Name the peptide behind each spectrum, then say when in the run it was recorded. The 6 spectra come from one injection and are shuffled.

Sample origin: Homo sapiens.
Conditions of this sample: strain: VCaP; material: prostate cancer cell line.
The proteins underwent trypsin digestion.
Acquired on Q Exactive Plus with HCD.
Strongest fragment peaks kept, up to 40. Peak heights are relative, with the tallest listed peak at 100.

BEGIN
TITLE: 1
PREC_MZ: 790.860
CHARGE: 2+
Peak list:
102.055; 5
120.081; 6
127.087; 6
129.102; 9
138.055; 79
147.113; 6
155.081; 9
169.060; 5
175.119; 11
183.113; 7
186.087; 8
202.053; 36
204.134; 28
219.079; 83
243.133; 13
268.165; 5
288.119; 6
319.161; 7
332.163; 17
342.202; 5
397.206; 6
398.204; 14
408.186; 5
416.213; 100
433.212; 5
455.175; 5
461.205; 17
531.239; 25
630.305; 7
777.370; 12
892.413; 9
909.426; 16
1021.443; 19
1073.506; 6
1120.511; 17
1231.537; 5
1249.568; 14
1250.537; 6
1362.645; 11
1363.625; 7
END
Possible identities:
- AM[Oxidation]IEVEDFVDPN[Deamidated]GK - almost certain
Peaks accounted for: 416.213 (y4); 219.079 (b2); 204.134 (y2); 531.239 (y5); 1021.443 (y9); 1120.511 (y10); 461.205 (b4); 332.163 (b3); 1249.568 (y11); 398.204 (y4-H2O); 243.133 (internal IE); 777.370 (y7); 1362.645 (y12); 129.102 (y1-H2O); 892.413 (y8); 155.081 (b2-CH4SO); 319.161 (y3); 630.305 (y6); 147.113 (y1); 397.206 (b4-CH4SO); 120.081 (imm. F); 1231.537 (y11-H2O); 102.055 (imm. E); 268.165 (b3-CH4SO); 342.202 (internal IEV); 433.212 (a4)
tR = 68.5 min

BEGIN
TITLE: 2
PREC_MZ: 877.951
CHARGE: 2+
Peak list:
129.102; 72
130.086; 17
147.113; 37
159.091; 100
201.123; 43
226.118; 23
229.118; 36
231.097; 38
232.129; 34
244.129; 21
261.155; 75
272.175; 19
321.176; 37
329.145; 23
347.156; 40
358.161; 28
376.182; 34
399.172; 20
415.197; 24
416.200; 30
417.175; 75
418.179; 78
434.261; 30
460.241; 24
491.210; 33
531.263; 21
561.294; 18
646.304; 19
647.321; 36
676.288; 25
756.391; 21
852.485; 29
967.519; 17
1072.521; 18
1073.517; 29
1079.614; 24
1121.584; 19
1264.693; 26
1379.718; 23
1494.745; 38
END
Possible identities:
- DLEIERPILGQN[Deamidated]DNK - almost certain
Peaks accounted for: 261.155 (y2); 129.102 (y1-H2O); 201.123 (a2); 1494.745 (b13); 147.113 (y1); 229.118 (b2); 376.182 (y3); 491.210 (y4); 358.161 (b3); 1264.693 (b11); 676.288 (y6); 1079.614 (b9); 1379.718 (b12); 756.391 (b6); 244.129 (y2-NH3); 130.086 (y1-NH3)
tR = 58.9 min

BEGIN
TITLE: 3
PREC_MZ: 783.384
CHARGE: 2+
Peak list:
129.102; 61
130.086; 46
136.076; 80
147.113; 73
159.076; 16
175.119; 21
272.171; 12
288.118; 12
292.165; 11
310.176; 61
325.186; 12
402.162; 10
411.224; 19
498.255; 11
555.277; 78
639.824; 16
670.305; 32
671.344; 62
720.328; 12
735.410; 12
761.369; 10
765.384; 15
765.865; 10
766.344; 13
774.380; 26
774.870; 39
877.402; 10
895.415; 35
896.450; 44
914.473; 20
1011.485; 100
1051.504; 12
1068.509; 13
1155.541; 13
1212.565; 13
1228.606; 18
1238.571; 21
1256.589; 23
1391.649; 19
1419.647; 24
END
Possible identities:
- TGENLRPQN[Deamidated]GSTYK - almost certain
Peaks accounted for: 1011.485 (b9); 136.076 (imm. Y); 555.277 (y5); 147.113 (y1); 671.344 (b6); 129.102 (y1-H2O); 310.176 (y2); 130.086 (y1-NH3); 896.450 (b8); 774.870 (parent-NH3^2); 895.415 (y8); 670.305 (y6); 774.380 (parent-H2O^2); 1419.647 (b13); 1256.589 (b12); 1238.571 (b12-H2O); 411.224 (y3); 1391.649 (a13); 159.076 (b2); 639.824 (y11^2); 1155.541 (b11); 1068.509 (b10); 288.118 (b3); 498.255 (y4); 292.165 (y2-H2O); 402.162 (b4); 877.402 (y8-H2O)
tR = 27.1 min

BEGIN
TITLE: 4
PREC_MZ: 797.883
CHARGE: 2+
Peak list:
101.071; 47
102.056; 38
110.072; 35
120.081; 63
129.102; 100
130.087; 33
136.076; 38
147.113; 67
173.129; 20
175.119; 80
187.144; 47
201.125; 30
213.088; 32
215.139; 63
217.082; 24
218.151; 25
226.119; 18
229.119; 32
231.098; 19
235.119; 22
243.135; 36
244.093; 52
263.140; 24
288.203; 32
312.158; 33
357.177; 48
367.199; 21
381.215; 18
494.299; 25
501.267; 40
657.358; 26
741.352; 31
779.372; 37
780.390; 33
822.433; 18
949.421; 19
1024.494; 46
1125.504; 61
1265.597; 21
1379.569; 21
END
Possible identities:
- IN[Deamidated]QLSEENGDLSFK - almost certain
Peaks accounted for: 129.102 (y1-H2O); 147.113 (y1); 120.081 (imm. F); 1125.504 (y10); 357.177 (b3); 101.071 (imm. Q); 102.056 (imm. E); 780.390 (y7); 130.087 (y1-NH3); 229.119 (b2); 741.352 (y13^2); 201.125 (a2); 494.299 (y4); 381.215 (y3)
tR = 56.5 min

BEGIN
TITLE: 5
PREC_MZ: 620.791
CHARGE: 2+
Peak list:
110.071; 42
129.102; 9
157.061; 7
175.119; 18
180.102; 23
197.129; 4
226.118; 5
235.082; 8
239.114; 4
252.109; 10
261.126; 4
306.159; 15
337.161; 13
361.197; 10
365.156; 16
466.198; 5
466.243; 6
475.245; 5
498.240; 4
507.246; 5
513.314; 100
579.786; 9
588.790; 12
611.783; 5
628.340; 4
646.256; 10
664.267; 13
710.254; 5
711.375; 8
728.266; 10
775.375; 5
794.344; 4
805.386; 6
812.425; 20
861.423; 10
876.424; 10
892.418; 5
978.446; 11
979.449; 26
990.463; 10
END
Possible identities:
- [Formyl]-QAHTM[Oxidation]DPQLR - highly likely
Peaks accounted for: 513.314 (y4); 110.071 (imm. H); 812.425 (y7-CH4SO); 175.119 (y1); 365.156 (b3); 306.159 (y5-NH3^2); 664.267 (b6-CH4SO); 337.161 (a3); 588.790 (parent-CH4SO^2); 728.266 (b6); 876.424 (y7); 711.375 (y6-CH4SO); 157.061 (b1); 475.245 (y8-CH4SO^2); 226.118 (internal PQ); 507.246 (y8^2); 775.375 (y6); 611.783 (parent-H2O^2); 710.254 (b6-H2O); 239.114 (internal HT); 498.240 (y8-H2O^2); 628.340 (y5)
tR = 26.7 min

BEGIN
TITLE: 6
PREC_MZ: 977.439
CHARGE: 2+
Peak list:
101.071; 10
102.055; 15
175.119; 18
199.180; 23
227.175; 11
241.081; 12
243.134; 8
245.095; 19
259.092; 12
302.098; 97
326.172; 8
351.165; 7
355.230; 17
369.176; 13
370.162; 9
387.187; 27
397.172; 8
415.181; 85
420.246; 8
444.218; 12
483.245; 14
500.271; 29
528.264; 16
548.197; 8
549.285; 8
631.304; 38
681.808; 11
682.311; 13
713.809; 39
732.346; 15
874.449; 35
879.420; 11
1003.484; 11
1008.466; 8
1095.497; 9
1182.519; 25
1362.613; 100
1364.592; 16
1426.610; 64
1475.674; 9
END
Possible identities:
- N[Deamidated]GEIIPM[Oxidation]SSEFTPETER - almost certain
Peaks accounted for: 1362.613 (y12-CH4SO); 302.098 (b3); 415.181 (b4); 1426.610 (y12); 713.809 (y12^2); 631.304 (y5); 500.271 (a5); 387.187 (a4); 1182.519 (y10); 199.180 (internal II-CO); 245.095 (internal PM[Oxidation]); 175.119 (y1); 528.264 (b5); 732.346 (y6); 102.055 (imm. E); 682.311 (y12-CH4SO^2 isotope); 227.175 (internal II); 879.420 (y7); 681.808 (y12-CH4SO^2); 1095.497 (y9); 243.134 (internal EI); 397.172 (b4-H2O); 1008.466 (y8)
tR = 62.1 min